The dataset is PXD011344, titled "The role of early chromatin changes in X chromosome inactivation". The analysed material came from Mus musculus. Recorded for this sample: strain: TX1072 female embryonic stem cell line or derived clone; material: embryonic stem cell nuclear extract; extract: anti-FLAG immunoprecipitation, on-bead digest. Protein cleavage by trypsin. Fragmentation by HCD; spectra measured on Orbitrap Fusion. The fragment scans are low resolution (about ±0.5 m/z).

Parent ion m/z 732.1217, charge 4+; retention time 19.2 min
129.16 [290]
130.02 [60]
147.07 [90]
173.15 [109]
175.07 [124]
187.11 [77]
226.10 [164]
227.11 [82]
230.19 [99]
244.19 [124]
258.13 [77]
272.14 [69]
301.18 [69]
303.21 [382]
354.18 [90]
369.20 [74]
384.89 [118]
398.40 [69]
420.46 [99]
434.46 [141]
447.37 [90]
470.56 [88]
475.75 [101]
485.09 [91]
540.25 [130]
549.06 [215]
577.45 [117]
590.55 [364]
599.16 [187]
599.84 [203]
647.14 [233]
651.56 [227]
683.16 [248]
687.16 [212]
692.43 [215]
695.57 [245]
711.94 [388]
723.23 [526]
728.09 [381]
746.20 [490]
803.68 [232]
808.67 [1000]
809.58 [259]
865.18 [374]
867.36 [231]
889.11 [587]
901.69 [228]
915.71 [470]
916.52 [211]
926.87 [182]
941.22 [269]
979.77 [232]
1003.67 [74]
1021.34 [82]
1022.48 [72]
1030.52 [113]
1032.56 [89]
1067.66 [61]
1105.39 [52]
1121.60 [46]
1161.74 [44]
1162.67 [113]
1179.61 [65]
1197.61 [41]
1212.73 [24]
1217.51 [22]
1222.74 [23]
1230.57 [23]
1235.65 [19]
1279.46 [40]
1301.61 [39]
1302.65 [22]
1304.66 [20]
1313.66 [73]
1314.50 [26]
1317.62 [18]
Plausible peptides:
1. KPKPDSDVTQTINTVAYHAKPESDQR: firm, 99%
PTMs: none
Molecular formula: C125H201N37O44
Calculated mass: 2924.4628 Da
Precursor error: -1.7 ppm
Cleavages seen: 13 of 25
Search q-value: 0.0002
Source protein: BRCA1-associated RING domain protein 1 (Bard1, O70445)
Measured neutral mass: 2924.458 Da
Peak annotations:
175.07  y(1)
303.21  y(2)
1067.66  y(9)
1230.57  y(10)
1301.61  y(11)
651.56  y(11)²⁺
808.67  y(14)²⁺
865.18  y(15)²⁺
915.71  y(16)²⁺
979.77  y(17)²⁺
687.16  y(18)³⁺
226.10  b(2)
354.18  b(3)
384.89  b(7)²⁺
867.36  b(8)
434.46  b(8)²⁺
485.09  b(9)²⁺
549.06  b(10)²⁺
1197.61  b(11)
599.16  b(11)²⁺
1212.73  y(10)-H2O
1179.61  b(11)-H2O
475.75  b(13)³⁺ or b(9)-H2O²⁺
1302.65  y(11) 13C